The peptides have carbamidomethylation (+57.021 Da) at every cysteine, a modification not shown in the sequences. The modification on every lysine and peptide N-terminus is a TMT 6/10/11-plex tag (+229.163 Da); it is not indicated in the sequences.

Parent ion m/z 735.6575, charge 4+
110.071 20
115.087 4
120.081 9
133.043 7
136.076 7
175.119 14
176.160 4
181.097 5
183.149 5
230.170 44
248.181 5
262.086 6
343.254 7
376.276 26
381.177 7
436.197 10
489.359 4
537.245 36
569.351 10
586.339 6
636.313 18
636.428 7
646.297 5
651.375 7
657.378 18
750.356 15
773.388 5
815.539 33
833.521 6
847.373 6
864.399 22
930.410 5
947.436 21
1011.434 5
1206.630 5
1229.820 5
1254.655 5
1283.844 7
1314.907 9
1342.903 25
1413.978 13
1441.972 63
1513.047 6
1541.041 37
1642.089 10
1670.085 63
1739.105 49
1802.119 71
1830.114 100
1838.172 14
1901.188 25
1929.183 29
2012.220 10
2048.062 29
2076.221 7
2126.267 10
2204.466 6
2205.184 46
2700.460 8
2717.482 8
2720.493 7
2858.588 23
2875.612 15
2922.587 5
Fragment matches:
mz,ion
133.043,imm C(cam)
175.119,y1
230.170,cleaved tag
262.086,internal M(+15.99)N
343.254,b1
436.197,y3
537.245,y4
636.313,y5
750.356,y6
815.539,b3
847.373,y7-NH3
864.399,y7
947.436,y8-CH4SO
1011.434,y8
1229.820,b5
1314.907,a6
1342.903,b6
1413.978,a7
1441.972,b7
1513.047,a8
1541.041,b8
1642.089,a9
1670.085,b9
1802.119,a10
1830.114,b10
1901.188,a11
1929.183,b11
2012.220,b12-CH4SO
2076.221,b12
2126.267,b13-CH4SO
Rank 1: LKDGKLVVECVM(+15.99)NNVTCTR
Probability correct: 0.99
Chemical formula: C116[13C]12H222N31[15N]3O37S3 | Monoisotopic mass: 2938.6011 Da | Mass error: -0.1 ppm | Matched intensity: 65% | Bonds covered: 15 of 18 | From protein: Fatty acid-binding protein 5 (FABP5, Q01469) | Species: Homo sapiens | Neutral mass: 2938.601 Da | Order not shown by the fragments: K2-D3, G4-K5, C17-T18

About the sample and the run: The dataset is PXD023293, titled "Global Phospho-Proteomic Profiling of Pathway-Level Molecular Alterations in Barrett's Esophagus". Species: Homo sapiens. The proteins had been digested by trypsin. Instrument: Q Exactive HF-X. Where isotope peaks gave a fragment's charge, it was converted to its singly charged m/z.